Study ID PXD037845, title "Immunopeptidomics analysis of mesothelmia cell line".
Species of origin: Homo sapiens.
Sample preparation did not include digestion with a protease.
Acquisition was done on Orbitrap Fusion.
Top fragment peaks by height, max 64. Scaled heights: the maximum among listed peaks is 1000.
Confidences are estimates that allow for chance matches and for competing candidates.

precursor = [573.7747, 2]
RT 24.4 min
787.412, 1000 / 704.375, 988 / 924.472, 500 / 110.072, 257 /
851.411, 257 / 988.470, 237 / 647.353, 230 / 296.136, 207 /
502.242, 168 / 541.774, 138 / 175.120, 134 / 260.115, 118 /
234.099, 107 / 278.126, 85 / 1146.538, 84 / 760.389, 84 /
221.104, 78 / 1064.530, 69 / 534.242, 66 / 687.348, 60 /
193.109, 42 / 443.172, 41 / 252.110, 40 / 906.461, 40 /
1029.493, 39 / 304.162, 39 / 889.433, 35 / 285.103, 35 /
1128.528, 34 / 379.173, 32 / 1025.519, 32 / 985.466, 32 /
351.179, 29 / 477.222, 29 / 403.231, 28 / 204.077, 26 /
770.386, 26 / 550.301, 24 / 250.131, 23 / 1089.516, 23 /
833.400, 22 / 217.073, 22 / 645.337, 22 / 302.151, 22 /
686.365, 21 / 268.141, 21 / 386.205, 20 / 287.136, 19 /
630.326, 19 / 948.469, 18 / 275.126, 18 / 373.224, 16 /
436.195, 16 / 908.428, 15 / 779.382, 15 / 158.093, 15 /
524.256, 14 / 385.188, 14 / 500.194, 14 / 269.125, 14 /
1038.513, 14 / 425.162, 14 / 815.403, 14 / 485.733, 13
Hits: {"GTHM[+15.9949]GPFVER": "firm"}
Mods: oxidation on M4 | Molecular formula: C49H75N15O15S | Calculated mass: 1145.5288 Da | Error: +5.3 ppm | Bonds covered: 9 of 9 | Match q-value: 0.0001 | Protein: EH domain-containing protein 2 (EHD2, Q9NZN4) | Residues: 416-425
Ions assigned: 175.120 y1, 304.162 y2, 403.231 y3, 550.301 y4, 647.353 y5, 704.375 y6, 851.411 y7, 988.470 y8, 1089.516 y9, 296.136 b3, 443.172 b4, 500.194 b5, 158.093 y1-17, 287.136 y2-17, 386.205 y3-17, 630.326 y5-17, 686.365 y6-18, 687.348 y6-17, 787.412 y7-64, 833.400 y7-18, 924.472 y8-64, 485.733 y8-18(2+), 1025.519 y9-64, 278.126 b3-18, 379.173 b4-64, 425.162 b4-18, 436.195 b5-64, 779.382 b8-64, 908.428 b9-64, 268.141 a3, 541.774 precursor-64(2+), 1146.538 precursor, 285.103 internal-HM[+15.9949], 302.151 internal-GPF, 110.072 imm. H